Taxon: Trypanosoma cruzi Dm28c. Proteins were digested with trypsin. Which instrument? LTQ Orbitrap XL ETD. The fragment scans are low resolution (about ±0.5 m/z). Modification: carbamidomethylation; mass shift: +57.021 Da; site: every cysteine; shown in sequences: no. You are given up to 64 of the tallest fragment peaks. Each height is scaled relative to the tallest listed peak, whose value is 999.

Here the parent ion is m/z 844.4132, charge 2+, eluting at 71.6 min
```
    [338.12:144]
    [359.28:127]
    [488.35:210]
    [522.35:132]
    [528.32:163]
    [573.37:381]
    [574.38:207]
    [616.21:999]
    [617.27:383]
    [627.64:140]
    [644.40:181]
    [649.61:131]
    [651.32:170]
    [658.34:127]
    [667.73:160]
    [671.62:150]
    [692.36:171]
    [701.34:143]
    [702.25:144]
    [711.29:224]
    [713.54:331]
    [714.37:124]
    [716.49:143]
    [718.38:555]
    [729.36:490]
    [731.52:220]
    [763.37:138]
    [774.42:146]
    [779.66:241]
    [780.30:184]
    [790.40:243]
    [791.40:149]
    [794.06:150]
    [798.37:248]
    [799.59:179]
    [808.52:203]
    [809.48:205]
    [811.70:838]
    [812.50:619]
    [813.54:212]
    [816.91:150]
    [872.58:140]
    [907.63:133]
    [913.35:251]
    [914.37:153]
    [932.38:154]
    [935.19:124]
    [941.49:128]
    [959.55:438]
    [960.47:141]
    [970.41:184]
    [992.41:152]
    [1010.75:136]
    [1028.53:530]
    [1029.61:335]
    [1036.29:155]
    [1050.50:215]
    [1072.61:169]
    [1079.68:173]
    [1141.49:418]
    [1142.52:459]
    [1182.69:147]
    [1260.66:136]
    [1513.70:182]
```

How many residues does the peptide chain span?
The peptide has 14 residues.

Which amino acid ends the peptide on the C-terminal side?
That is arginine (R).

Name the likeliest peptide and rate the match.
[-17.0265]-QELDM[+15.9949]LLQTEELAR 0.99

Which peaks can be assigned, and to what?
359.28 = y3, 488.35 = y4, 616.21 = b5, 701.34 = a6 or y6-NH3, 711.29 = b6-H2O, 718.38 = y6, 729.36 = b6, 941.49 = y8-H2O, 959.55 = y8, 960.47 = y8 13C, 970.41 = b8, 1072.61 = y9, 1513.70 = b13

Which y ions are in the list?
y3, y4, y6, y8 and y9.

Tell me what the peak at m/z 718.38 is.
The ion y6 accounts for m/z 718.38: the last 6 residues (TEELAR), charge 1+.